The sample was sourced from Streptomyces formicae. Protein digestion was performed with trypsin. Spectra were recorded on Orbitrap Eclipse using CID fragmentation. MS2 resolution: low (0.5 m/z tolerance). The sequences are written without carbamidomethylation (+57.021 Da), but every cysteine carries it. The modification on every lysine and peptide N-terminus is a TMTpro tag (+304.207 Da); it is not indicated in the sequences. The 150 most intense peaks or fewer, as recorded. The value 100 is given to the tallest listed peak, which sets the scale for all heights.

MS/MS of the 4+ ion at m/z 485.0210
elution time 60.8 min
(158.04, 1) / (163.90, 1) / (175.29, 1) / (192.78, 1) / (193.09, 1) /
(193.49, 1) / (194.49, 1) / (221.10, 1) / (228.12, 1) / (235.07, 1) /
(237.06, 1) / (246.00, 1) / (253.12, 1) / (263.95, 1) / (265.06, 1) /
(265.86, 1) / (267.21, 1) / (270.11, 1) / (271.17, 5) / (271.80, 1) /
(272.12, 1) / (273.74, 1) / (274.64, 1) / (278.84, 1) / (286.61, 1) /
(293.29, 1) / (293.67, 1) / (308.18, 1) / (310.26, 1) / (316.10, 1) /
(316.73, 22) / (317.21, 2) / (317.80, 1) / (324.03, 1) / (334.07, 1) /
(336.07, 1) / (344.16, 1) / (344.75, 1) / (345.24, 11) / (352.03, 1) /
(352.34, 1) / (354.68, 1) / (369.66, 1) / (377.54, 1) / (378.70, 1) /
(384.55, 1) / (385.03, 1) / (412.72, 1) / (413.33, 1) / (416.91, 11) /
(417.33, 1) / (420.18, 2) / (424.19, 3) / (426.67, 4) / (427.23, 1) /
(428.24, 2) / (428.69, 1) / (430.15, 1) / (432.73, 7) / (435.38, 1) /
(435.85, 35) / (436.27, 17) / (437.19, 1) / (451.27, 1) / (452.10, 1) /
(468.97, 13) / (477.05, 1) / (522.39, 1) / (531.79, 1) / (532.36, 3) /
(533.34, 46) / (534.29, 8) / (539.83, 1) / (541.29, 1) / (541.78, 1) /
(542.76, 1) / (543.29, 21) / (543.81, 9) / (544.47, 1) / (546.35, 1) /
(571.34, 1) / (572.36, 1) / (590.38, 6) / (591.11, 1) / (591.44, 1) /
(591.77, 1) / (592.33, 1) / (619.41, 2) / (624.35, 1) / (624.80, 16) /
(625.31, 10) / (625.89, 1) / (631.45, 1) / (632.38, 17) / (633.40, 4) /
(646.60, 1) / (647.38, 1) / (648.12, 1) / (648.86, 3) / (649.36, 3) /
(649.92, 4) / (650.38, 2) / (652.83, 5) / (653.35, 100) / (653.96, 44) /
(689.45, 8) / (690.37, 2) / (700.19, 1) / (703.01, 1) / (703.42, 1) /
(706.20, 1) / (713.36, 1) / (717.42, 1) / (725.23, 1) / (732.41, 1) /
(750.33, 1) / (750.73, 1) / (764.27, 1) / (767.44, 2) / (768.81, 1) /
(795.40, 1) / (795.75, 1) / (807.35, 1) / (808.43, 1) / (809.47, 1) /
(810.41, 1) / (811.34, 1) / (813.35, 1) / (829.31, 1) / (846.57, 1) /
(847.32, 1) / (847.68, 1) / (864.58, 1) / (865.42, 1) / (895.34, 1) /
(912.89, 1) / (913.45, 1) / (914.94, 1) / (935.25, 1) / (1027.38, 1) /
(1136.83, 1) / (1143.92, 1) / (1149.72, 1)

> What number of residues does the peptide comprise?
12 residues in total.

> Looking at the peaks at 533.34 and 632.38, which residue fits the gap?
Measured gap 99.04 versus residue mass 99.07: a match to valine (V).

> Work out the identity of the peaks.
y3 at 619.41, y7^2 at 543.29, y8^2 at 624.80, y8^3 at 416.91, y9^2 at 653.35, y9^3 at 435.85, y10^3 at 468.97, b2 at 533.34, b3 at 632.38, b3^2 at 316.73, b4 at 689.45, b4^2 at 345.24, b2+i at 534.29, b3+i at 633.40, b4+i at 690.37

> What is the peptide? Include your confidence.
DIVGYDDVHPAK
Chance of being right: 0.99

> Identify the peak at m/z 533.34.
Ion b2 is the peak at m/z 533.34: the first 2 residues (DI), charge 1+.

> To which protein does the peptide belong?
Dipeptide-binding ABC transporter, periplasmic substrate-binding component (KY5_5211, A0A291QEU3), residues 143 to 154.

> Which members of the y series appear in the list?
y3, y7, y8, y9 and y10.

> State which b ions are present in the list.
b2, b3 and b4.